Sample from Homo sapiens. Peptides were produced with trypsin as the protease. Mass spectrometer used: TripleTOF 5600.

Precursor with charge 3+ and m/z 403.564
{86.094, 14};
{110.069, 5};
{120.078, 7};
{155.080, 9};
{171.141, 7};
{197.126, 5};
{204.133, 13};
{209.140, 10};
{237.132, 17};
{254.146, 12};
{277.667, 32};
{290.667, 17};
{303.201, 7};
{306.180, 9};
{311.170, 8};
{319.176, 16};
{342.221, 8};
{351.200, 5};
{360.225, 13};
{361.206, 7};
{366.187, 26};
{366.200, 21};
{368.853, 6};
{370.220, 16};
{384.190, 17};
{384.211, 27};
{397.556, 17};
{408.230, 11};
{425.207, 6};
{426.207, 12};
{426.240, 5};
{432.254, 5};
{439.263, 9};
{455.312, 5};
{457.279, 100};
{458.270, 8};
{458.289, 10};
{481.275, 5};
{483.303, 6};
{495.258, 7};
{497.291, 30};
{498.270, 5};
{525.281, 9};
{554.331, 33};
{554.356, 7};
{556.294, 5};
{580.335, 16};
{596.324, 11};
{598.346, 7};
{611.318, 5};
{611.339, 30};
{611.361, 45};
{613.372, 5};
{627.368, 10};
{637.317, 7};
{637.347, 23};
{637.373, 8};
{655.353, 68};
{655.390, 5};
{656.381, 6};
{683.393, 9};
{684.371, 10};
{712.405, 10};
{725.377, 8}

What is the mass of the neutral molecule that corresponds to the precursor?
First m/z − 1.00728, then × 3: 1207.670 Da.

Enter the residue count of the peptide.
Peptide length = 12 residues.

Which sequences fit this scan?
HVFLTGPPGVGK
Confidence in the match: 99%

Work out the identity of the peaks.
  86.094 L/I immonium
  110.069 H immonium
  120.078 F immonium
  204.133 y2
  209.140 a2
  237.132 b2
  277.667 y6++
  290.667 b5-H2O++
  303.201 y3
  306.180 y7++
  311.170 PGVG internal
  319.176 b6-H2O++
  360.225 y4
  366.187 b3-H2O
  397.556 parent-H2O+++
  457.279 y5
  497.291 b4
  554.331 y6
  580.335 b5-H2O
  598.346 b5
  611.361 y7
  637.347 b6-H2O
  655.353 b6
  712.405 y8

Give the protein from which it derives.
Cancer-related nucleoside-triphosphatase (NTPCR, Q9BSD7), residues 4 to 15.

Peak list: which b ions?
b2, b4, b5 and b6.

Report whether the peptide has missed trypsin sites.
No missed cleavages.